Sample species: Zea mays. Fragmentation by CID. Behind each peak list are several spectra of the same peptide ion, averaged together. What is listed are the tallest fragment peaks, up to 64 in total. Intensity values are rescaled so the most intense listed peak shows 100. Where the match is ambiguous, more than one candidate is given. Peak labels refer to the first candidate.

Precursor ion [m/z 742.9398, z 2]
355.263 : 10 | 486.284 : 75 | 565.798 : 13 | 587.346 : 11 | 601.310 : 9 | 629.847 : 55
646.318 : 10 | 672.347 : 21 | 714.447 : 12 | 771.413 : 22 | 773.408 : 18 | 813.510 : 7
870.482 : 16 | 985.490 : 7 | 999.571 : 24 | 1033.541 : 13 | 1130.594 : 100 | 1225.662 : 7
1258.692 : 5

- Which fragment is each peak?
  486.284 y4, 601.310 y5, 672.347 y6, 771.413 y7, 870.482 y8, 1033.541 y9, 1130.594 y10, 565.798 y10++, 1258.692 y11, 629.847 y11++, 355.263 b3, 714.447 b6, 813.510 b7, 999.571 b9, 1225.662 b11

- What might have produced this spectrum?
  * LLKPYVVADPEIK | very strong